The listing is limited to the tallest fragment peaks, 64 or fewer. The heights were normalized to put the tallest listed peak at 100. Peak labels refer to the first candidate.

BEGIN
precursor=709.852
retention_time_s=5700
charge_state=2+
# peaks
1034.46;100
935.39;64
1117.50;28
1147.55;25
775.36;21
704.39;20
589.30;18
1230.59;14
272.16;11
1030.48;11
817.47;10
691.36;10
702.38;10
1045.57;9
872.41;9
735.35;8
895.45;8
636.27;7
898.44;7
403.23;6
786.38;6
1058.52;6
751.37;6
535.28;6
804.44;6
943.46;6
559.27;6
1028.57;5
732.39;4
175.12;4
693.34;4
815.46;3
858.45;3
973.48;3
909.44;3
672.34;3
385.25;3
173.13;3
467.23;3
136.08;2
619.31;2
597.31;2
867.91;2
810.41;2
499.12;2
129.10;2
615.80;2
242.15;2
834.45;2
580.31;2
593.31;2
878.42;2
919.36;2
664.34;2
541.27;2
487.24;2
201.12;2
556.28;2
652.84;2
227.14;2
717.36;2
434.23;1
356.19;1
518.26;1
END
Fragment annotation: 175.12 y1; 403.23 y3; 518.26 y4; 589.30 y5; 775.36 y7; 935.39 y8; 1034.46 y9; 1147.55 y10; 272.16 b3; 385.25 b4
ID: SALIVC[Carbamidomethyl]ADADLDR
Match confidence: very high
Modified residues: carbamidomethylation on C6 | Monoisotopic mass: 1417.6871 Da | Intensity explained: 48% | Cleavages seen: 8 of 12 | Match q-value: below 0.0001 | Precursor neutral mass: 1417.689 Da | Residues whose order the peaks leave open: S1-L3, A7-D8, L11-D12
Probably co-isolated: SLDKDPMLLSGTHVMEGSGR/3 at m/z 710.68, with 201.12 b2; 559.27 b5; 636.27 y6; 735.35 y7; 1030.48 y10; 1117.50 y11; 1230.59 y12

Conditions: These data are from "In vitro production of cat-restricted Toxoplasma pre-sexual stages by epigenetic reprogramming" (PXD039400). The study covers Homo sapiens and Toxoplasma gondii RH. Conditions of this sample: strain: RH AP2XII-1 mAID / AP2XI-2 mAID; material: infected human foreskin fibroblast cells; genotype: AP2XII-1 and AP2XI-2 conditional double knockdown (auxin-inducible degron); treatment: indole-3-acetic acid (AP2 depletion); time: 48 h; medium: DMEM with 10% fetal bovine serum. The sample was digested using trypsin. Instrument | Q Exactive HF.